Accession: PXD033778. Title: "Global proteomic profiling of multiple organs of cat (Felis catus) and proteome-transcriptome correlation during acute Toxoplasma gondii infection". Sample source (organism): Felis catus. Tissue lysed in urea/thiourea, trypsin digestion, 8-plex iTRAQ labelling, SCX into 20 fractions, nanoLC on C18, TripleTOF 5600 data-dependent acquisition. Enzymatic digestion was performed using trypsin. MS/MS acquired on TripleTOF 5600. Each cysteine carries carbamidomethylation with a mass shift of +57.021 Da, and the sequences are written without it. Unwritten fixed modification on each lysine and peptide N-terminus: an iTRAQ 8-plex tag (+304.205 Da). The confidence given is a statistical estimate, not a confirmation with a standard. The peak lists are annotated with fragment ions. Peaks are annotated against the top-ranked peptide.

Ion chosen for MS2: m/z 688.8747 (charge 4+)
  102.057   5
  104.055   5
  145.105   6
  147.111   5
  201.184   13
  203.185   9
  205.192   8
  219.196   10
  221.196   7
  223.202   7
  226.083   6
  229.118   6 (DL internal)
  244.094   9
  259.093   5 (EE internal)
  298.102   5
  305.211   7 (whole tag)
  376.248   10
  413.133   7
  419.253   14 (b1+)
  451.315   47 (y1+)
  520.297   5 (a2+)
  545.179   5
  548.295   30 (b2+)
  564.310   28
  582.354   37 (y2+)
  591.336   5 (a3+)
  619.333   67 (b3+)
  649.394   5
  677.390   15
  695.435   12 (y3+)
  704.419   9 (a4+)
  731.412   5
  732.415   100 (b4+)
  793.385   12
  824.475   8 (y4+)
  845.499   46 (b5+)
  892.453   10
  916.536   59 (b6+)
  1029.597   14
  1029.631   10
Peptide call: NEALIALLNEGEDLEELMK
Confidence: high
Modified residues: only the fixed ones
Formula: C106[13C]14H202N28[15N]2O40S
Precursor mass error: -4.7 ppm
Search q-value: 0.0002
Species: Felis catus
Neutral mass: 2751.470 Da